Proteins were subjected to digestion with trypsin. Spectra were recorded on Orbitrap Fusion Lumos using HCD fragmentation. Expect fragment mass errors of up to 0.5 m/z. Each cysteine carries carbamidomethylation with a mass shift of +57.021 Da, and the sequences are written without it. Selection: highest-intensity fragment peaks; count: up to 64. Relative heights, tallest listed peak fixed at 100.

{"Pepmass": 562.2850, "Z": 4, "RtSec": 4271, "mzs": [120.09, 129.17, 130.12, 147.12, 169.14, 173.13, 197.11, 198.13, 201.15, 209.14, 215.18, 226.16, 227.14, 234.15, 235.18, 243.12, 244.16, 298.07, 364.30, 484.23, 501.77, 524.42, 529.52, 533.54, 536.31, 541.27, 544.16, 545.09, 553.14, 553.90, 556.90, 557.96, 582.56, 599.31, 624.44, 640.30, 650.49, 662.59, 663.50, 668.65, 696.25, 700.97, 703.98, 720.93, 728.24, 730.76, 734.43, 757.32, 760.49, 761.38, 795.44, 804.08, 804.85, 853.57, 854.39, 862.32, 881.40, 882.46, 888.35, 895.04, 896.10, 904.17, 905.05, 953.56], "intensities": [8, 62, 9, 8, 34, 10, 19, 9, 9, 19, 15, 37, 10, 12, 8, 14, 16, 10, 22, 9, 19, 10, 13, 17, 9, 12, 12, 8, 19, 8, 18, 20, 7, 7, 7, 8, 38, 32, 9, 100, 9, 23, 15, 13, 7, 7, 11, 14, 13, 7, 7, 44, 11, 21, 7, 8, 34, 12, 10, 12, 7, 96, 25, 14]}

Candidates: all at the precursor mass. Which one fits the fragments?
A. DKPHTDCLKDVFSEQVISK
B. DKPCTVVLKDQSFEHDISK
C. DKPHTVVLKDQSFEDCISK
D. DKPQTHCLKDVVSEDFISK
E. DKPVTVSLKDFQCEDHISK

The answer is E. Ion matches (b and y): 11 for A, 11 for B, 8 for C, 7 for D and 21 for E.

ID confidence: confident
Explained peaks: F immonium 120.09 | y1-H2O 129.17 | y1 147.12 | b2-H2O 226.16 | y2 234.15 | b2 244.16 | b7++ 364.30 | y4 484.23 | b10-H2O++ 533.54 | b5 541.27 | parent-H2O++++ 557.96 | y5 599.31 | b6 640.30 | y17+++ 668.65 | b18+++ 700.97 | y11++ 703.98 | y6 728.24 | y13++ 804.08 | y14++ 853.57 | y7 888.35 | y15++ 904.17 | y16++ 953.56